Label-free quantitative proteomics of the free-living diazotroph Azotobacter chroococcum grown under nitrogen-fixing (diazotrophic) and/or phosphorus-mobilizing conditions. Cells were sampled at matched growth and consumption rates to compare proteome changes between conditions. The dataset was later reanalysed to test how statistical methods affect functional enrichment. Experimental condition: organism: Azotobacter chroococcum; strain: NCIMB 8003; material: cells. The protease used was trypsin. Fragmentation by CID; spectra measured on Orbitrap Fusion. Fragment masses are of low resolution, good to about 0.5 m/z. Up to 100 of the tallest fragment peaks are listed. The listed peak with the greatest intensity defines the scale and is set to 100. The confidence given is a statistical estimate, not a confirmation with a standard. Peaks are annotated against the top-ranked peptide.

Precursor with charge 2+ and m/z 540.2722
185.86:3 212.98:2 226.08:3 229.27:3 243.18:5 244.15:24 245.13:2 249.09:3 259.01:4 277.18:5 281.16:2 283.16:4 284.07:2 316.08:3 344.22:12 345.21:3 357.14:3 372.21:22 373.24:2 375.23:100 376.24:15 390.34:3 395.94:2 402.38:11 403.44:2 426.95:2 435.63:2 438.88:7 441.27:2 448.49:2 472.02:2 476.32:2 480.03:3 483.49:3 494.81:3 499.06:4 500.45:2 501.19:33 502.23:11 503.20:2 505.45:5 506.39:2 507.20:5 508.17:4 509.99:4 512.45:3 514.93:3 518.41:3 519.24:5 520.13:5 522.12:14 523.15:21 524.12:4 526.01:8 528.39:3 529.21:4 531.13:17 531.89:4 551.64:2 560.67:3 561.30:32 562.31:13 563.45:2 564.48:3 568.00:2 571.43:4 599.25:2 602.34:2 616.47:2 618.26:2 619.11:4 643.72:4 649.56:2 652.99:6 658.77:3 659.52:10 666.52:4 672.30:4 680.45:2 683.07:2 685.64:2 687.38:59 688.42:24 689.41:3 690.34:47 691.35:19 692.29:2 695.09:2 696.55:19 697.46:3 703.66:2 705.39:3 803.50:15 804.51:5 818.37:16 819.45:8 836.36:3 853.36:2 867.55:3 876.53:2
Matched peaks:
  244.15 y2 +PK
  375.23 y3 +M
  561.30 y4 +W
  690.34 y5 +E
  803.50 y6 +I
  402.38 y6 2+
  277.18 b2 +EF
  519.24 b4 +IE
  705.39 b5 +W
  836.36 b6 +M
  672.30 y5-H2O
  372.21 b3-H2O
  501.19 b4-H2O
  687.38 b5-H2O
  818.37 b6-H2O
  531.13 precursor-H2O 2+
  373.24 b3-H2O M+1
  376.24 y3 M+1
  502.23 b4-H2O M+1
  562.31 y4 M+1
  688.42 b5-H2O M+1
  691.35 y5 M+1
  804.51 y6 M+1
  819.45 b6-H2O M+1
Candidate sequences: {"EFIEWMPK": "confident"}
PTMs: none; Precursor mass error: +13.0 ppm; Intensity explained: 63%; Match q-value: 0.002; Order not fixed by the main ion series: E1-F2, P7-K8